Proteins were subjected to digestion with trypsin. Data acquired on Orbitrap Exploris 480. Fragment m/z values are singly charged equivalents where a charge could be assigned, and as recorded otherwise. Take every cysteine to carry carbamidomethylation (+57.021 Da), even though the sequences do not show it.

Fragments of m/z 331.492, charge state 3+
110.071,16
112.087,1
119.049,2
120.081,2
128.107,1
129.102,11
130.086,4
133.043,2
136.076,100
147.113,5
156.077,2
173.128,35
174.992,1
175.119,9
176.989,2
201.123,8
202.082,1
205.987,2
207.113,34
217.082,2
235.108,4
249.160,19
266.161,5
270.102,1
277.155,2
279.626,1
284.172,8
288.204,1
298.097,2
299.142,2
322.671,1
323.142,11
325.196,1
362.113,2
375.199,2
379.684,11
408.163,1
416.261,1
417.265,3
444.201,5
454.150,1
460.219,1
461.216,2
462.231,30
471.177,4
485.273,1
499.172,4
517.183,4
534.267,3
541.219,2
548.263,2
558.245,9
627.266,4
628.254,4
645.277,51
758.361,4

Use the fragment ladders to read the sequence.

Charge 3+ and m/z 331.492 put the neutral mass of the precursor at 991.454 Da.

The y series goes from the C-terminus, and its starting value is water plus a proton (19.018):
y1 147.113: +128.095 = K
y2 284.172: +137.059 = H
y3 444.201: +160.029 = C(+57.02)
y4 558.245: +114.044 = N
y5 645.277: +87.032 = S
y6 758.361: +113.084 = L/I
MH+ minus the last y ion: 234.10 = a gap, perhaps A + Y, or F + S, or H + P

These singly charged ions give only part of the sequence: {234.10}LSNCHK. Leu and Ile weigh the same, so both are written L.

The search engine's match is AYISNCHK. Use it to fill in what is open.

AY accounts for the 234.10 gap (calc. 234.100).
The peptide's calculated mass is 991.455 Da.

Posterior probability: 0.99
What each peak is: H immonium 110.071, y1-H2O 129.102, y1-NH3 130.086, C(cam) immonium 133.043, Y immonium 136.076, y1 147.113, int IS-CO 173.128, int IS 201.123, int SN 202.082, a2 207.113, b2 235.108, int YI-CO 249.160, y2-H2O 266.161, int CH-CO 270.102, int YI 277.155, y4^2 279.626, y2 284.172, int CH 298.097, y5^2 323.142, int SNC 362.113, y6^2 379.684, y3 444.201, y7^2 461.216, int SNCH 499.172, y4-NH3 541.219, y4 558.245, y5-H2O 627.266, y5-NH3 628.254, y5 645.277, y6 758.361